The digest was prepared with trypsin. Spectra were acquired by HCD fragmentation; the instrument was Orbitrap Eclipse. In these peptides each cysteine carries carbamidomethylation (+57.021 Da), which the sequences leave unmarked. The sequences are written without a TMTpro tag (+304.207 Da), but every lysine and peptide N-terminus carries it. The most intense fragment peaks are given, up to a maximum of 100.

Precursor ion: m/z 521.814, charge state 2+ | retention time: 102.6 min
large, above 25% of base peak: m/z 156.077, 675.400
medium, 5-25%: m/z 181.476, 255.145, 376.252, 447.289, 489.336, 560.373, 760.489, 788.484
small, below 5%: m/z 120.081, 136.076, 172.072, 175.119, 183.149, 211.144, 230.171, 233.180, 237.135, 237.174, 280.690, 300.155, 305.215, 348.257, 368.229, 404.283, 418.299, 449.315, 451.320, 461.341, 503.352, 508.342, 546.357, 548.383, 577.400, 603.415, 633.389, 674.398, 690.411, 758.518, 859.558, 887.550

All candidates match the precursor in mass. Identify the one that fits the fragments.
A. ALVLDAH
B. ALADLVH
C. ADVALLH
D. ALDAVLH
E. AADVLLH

Candidate B: ALADLVH. Count of matched b and y ions: 4 for A, 9 for B, 3 for C, 6 for D and 4 for E.

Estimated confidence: secure, 99%
Ion assignments:
m/z 675.400: b4+
m/z 156.077: y1+
m/z 376.252: b1+
m/z 788.484: b5+
m/z 489.336: b2+
m/z 560.373: b3+
m/z 255.145: y2+
m/z 760.489: a5+
m/z 305.215: whole tag
m/z 348.257: a1+
m/z 237.135: y2-H2O+
m/z 300.155: int. LAD
m/z 887.550: b6+
m/z 461.341: a2+
m/z 859.558: a6+
m/z 368.229: y3+